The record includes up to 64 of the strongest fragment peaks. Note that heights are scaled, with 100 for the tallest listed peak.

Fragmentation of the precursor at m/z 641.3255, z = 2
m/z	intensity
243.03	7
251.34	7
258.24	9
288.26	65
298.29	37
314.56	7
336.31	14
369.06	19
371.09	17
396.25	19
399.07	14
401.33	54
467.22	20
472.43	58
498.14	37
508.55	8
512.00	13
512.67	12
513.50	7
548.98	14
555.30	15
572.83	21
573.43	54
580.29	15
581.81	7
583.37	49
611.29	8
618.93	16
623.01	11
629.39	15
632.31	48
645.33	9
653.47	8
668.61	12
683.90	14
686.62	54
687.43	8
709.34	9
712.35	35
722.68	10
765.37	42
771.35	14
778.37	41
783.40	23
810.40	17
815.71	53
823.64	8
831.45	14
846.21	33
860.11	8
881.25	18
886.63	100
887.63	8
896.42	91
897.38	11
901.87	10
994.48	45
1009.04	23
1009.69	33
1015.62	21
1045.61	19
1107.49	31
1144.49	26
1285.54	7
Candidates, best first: {"S(+79.97)VEAELTAILR": "very high, 99%"}
Modifications: phosphorylation on S1
Monoisotopic mass: 1280.6377 Da
Error: -1.0 ppm
Matched intensity: 52%
Assigned peaks:
243.03	7	none
251.34	7	none
258.24	9	none
288.26	65	y2
298.29	37	b3-H3PO4
314.56	7	none
336.31	14	none
369.06	19	none
371.09	17	none
396.25	19	b3
399.07	14	none
401.33	54	y3
467.22	20	b4
472.43	58	y4
498.14	37	none
508.55	8	y9++
512.00	13	none
512.67	12	none
513.50	7	none
548.98	14	none
555.30	15	none
572.83	21	none
573.43	54	y5
580.29	15	none
581.81	7	none
583.37	49	none
611.29	8	b6-H3PO4
618.93	16	none
623.01	11	none
629.39	15	none
632.31	48	parent-H2O++
645.33	9	none
653.47	8	none
668.61	12	none
683.90	14	none
686.62	54	y6
687.43	8	y6 13C
709.34	9	b6
712.35	35	b7-H3PO4
722.68	10	none
765.37	42	none
771.35	14	none
778.37	41	none
783.40	23	b8-H3PO4
810.40	17	b7
815.71	53	y7
823.64	8	none
831.45	14	none
846.21	33	none
860.11	8	none
881.25	18	none
886.63	100	y8
887.63	8	y8 13C
896.42	91	none
897.38	11	none
901.87	10	none
994.48	45	b9
1009.04	23	none
1009.69	33	b10-H3PO4
1015.62	21	y9
1045.61	19	none
1107.49	31	b10
1144.49	26	none
1285.54	7	none

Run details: The study asks which phosphorylation events depend on the kinase TAR1 in Chlamydomonas reinhardtii under photoautotrophic nitrogen-deficient conditions with air containing 5% CO2. Wild type, the tar1-1 mutant and a third line (C1, probably a complemented line) were sampled at 0, 0.5 and 6 h, with four replicates each, for phosphoproteomics. For digestion, trypsin was used. Analysis was carried out on LTQ Orbitrap. The fragment scans are low resolution (about ±0.5 m/z).